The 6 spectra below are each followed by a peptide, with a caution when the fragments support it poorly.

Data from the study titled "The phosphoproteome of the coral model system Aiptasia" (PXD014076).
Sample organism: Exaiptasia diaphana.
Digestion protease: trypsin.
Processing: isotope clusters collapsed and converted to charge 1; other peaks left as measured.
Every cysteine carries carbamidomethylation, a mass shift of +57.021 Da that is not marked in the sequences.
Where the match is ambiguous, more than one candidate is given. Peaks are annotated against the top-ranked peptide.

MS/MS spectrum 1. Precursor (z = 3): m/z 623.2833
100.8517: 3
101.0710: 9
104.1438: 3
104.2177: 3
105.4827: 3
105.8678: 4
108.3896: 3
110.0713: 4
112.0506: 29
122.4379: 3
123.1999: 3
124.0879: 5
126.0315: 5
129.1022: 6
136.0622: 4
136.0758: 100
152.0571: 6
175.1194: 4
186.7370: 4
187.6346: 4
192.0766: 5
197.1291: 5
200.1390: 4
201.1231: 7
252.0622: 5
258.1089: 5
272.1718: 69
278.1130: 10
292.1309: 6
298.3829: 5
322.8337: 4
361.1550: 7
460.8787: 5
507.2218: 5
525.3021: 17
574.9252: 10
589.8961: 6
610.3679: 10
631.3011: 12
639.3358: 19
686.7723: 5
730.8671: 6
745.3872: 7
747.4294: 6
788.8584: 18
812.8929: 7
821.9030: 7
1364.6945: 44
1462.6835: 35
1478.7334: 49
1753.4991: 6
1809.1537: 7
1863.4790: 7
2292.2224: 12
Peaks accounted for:
| m/z | ion |
|---|---|
| 101.0710 | a2+ |
| 110.0713 | H immonium |
| 136.0758 | Y immonium |
| 175.1194 | y1+ |
| 272.1718 | y2+ |
| 278.1130 | YN internal |
| 292.1309 | b3+ |
| 610.3679 | y6-H3PO4+ |
| 631.3011 | y11++ |
| 639.3358 | y12-H3PO4++ |
| 747.4294 | y7-H3PO4+ |
| 788.8584 | y14++ |
| 1364.6945 | y13-H3PO4+ |
| 1462.6835 | y13+ |
| 1478.7334 | y14-H3PO4+ |
Best match: GAYNSNSSELHGVLS(ph)PR - leaning

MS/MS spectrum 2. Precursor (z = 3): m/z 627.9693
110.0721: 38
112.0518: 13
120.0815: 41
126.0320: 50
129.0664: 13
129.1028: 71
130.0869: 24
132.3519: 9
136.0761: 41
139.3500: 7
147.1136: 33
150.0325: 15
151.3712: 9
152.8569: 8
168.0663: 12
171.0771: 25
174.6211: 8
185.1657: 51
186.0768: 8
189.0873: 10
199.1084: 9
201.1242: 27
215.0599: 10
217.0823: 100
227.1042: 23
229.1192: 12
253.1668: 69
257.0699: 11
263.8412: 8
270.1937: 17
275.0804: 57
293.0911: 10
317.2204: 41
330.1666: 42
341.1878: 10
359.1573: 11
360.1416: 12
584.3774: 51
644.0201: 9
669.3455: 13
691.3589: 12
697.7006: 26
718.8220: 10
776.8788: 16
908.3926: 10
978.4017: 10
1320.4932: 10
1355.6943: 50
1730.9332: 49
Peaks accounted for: none made
Best match: none found

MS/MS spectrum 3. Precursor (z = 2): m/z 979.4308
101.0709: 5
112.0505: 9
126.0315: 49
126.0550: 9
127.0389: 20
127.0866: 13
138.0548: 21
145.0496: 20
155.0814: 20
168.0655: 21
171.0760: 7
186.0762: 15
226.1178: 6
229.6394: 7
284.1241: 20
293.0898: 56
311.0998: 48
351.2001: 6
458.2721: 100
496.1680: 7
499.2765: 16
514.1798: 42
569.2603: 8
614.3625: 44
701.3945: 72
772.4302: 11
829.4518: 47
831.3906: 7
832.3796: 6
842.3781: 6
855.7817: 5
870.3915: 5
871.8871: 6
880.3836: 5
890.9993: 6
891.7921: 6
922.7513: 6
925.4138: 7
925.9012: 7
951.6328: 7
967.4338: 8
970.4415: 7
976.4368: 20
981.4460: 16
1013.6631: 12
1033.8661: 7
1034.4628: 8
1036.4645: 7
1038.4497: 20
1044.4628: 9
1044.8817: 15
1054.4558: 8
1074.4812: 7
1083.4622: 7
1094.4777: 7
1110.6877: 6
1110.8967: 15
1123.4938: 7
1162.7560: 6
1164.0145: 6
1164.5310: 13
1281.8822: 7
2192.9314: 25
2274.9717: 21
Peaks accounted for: none made
Best match: unidentified

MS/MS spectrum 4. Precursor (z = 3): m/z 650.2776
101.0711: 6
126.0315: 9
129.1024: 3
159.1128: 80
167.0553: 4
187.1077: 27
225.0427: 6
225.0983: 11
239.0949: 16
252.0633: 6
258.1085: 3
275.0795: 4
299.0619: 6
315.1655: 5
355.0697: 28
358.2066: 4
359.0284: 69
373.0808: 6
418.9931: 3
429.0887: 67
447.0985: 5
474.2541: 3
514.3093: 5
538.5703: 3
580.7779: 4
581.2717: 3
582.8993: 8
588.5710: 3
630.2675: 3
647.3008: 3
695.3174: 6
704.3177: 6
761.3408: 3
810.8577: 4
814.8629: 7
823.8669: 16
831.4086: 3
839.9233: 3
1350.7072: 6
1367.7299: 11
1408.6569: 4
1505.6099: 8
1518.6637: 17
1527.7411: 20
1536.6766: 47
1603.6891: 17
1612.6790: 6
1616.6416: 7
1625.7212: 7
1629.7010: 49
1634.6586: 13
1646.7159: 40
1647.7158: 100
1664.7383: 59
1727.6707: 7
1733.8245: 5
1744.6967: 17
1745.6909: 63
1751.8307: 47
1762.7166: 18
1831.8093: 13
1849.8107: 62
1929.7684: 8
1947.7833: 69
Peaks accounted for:
| m/z | ion |
|---|---|
| 101.0711 | Q immonium |
| 129.1024 | y1-H2O+ |
| 159.1128 | a2+ |
| 187.1077 | b2+ |
| 315.1655 | b3+ |
| 358.2066 | y3+ |
| 514.3093 | y4+ |
| 630.2675 | y10-NH3++ |
| 647.3008 | y11-H3PO4++ |
| 704.3177 | y12-H3PO4++ |
| 1505.6099 | y12+ |
| 1536.6766 | y13-H3PO4+ |
| 1616.6416 | y13-H2O+ |
| 1634.6586 | y13+ |
| 1664.7383 | y14-H3PO4+ |
| 1744.6967 | y14-H2O+ |
| 1745.6909 | y14-NH3+ |
| 1762.7166 | y14+ |
Best match: SVQENDQHNTS(ph)DRPNK - tentative / SVQENDQHNT(ph)SDRPNK - doubtful

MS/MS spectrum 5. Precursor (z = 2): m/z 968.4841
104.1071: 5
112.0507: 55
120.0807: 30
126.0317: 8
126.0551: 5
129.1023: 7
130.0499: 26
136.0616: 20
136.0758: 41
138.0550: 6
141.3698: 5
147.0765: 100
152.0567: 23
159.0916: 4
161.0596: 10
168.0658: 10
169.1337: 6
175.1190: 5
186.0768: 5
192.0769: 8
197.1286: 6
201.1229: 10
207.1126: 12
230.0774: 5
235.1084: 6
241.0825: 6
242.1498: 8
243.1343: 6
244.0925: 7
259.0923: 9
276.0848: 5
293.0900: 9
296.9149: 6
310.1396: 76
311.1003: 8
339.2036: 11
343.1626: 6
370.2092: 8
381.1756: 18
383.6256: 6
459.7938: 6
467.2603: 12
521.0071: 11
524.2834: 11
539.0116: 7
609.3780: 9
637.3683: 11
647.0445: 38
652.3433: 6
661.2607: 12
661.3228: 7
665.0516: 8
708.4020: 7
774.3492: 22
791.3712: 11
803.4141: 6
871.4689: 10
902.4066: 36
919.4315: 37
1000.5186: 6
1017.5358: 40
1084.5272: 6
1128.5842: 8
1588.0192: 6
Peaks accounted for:
| m/z | ion |
|---|---|
| 120.0807 | F immonium |
| 130.0499 | y1-NH3+ |
| 136.0758 | Y immonium |
| 147.0765 | y1+ |
| 207.1126 | AY-CO internal |
| 230.0774 | b2+ |
| 235.1084 | AY internal |
| 242.1498 | LQ internal |
| 310.1396 | y2+ |
| 339.2036 | LQP internal |
| 370.2092 | LQQ internal |
| 381.1756 | y3+ |
| 467.2603 | QPLQ internal |
| 524.2834 | PLQQG internal |
| 637.3683 | PLQQGI internal |
| 661.2607 | b6-NH3+ |
| 774.3492 | b7-NH3+ |
| 791.3712 | b7+ |
| 902.4066 | b8-NH3+ |
| 919.4315 | b8+ |
| 1000.5186 | y9-NH3+ |
| 1017.5358 | y9+ |
Best match: NDGPFFLQPLQQGIAYQ - fairly confident

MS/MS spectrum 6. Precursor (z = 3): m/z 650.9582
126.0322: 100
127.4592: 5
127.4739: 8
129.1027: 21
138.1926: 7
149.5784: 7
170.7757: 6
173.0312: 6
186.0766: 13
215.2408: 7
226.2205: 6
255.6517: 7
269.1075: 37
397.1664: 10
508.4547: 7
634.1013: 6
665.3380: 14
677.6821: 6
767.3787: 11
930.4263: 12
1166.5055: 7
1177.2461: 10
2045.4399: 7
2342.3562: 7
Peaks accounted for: none made
Best match: not identified